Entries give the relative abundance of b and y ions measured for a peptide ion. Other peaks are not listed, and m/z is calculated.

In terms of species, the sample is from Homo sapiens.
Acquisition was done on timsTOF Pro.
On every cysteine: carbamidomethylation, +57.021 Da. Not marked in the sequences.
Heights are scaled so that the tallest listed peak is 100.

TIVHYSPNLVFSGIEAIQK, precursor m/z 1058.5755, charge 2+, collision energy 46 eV
388.255	93	y3
451.266	95	b4
459.293	85	y4
588.335	62	y5
614.330	70	b5
701.362	100	b6
758.441	62	y7
845.473	36	y8
912.457	43	b8
992.541	53	y9
1025.542	24	b9
1502.821	62	y14

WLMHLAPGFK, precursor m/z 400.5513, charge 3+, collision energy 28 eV
294.181	100	y2
351.203	27	y3
448.255	87	y4
519.293	57	y5
632.377	93	y6
769.436	76	y7

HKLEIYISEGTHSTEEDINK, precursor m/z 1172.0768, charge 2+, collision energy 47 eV
489.267	73	y4
508.288	100	b4
784.435	52	b6
1113.594	24	b9
1173.538	71	y10
1446.634	68	y13
1559.718	66	y14

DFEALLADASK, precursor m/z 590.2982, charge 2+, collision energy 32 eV
263.103	87	b2
305.182	57	y3
392.145	58	b3
420.209	100	y4
463.182	74	b4
491.246	58	y5
576.266	35	b5
604.330	43	y6
717.414	99	y7
788.451	78	y8
917.494	54	y9